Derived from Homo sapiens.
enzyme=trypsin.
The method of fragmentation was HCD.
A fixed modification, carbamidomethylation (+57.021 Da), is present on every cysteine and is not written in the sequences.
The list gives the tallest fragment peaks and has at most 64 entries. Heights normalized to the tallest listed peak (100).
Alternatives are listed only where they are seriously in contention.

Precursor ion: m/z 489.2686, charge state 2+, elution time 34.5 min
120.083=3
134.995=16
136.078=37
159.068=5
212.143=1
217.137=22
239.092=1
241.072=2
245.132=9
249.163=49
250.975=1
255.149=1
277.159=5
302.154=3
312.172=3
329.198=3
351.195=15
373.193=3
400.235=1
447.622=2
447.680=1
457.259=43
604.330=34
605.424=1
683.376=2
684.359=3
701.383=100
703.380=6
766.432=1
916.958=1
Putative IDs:
#1 YLPFGAGPR, probability 75%
#2 YIPFGAGPR, probability 25%
The I/L forms fit the peaks equally well.
Precursor neutral mass: 976.523 Da
Peaks accounted for (top candidate): 329.198 y3, 400.235 y4, 457.259 y5, 604.330 y6, 701.383 y7, 351.195 y7^2, 277.159 b2, 255.149 y2-NH3, 312.172 y3-NH3, 684.359 y7-NH3, 249.163 a2, 217.137 int PF-CO, 245.132 int PF, 302.154 int PFG, 373.193 int PFGA, 120.083 immonium F, 136.078 immonium Y